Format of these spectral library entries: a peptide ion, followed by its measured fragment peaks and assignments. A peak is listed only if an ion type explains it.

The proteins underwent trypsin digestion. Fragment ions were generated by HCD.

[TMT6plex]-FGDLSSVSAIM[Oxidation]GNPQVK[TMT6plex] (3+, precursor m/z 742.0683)
205.06 = 9 (int M[Oxidation]G); 226.12 = 25 (int PQ);
230.17 = 96 (whole tag); 350.73 = 12 (y4^2+);
376.27 = 71 (y1); 475.34 = 46 (y2);
549.28 = 68 (b3); 586.37 = 15 (y3-NH3);
603.40 = 16 (y3); 662.37 = 31 (b4);
700.45 = 100 (y4); 731.39 = 15 (b5-H2O);
749.40 = 38 (b5); 808.43 = 13 (a6);
818.42 = 42 (b6-H2O); 836.43 = 49 (b6);
871.51 = 14 (y6); 907.50 = 10 (a7);
917.49 = 10 (b7-H2O); 935.50 = 18 (b7);
1004.52 = 28 (b8-H2O); 1022.53 = 30 (b8);
1075.55 = 17 (b9-H2O); 1093.56 = 26 (b9)
How sure: 0.99